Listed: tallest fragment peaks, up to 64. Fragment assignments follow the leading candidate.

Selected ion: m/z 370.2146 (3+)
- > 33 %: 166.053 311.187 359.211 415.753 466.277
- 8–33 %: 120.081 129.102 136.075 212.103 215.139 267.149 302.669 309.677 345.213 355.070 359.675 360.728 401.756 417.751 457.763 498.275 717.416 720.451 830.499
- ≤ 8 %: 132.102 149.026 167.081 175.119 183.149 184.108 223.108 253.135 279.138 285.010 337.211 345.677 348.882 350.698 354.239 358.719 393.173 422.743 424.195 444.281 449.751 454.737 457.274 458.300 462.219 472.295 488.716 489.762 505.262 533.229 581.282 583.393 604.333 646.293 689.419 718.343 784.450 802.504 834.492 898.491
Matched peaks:
166.05 y1 +M[Oxidation]
279.14 y2 +I
784.45 y6
898.49 y7 +N
449.75 y7^2
498.28 y8^2 +P
309.68 b5^2
717.42 b6 +V
359.21 b6^2
830.50 b7 +L
415.75 b7^2
472.30 b8^2 +I
215.14 y2-64
583.39 y5-64
720.45 y6-64
834.49 y7-64
417.75 y7-64^2
466.28 y8-64^2
489.76 y8-17^2
350.70 b6-17^2
183.15 a2
689.42 a6
802.50 a7
348.88 precursor-64^3
505.26 internal PNHR
604.33 internal PNHRV
Potential peptides: {"LPNHRVLIM[Oxidation]": "confident"}
Molecular formula: C49H85N15O12S | Monoisotopic mass: 1107.6223 Da | Precursor error: -0.3 ppm | Intensity explained: 52% | Protein: Putative protein-lysine deacylase ABHD14B (ABHD14B, Q96IU4) | Species: Homo sapiens | Neutral mass: 1107.622 Da | Stretches of unproven order: H4-R5

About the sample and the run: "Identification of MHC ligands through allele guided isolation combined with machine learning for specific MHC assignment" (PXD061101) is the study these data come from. The material is from Homo sapiens. The sample: strain: LP-1; material: cell line MHC class I immunopeptides; extract: 35% acetonitrile C18 elution. The peptides were analyzed without enzymatic digestion. Precursors were fragmented using HCD; instrument: Q Exactive.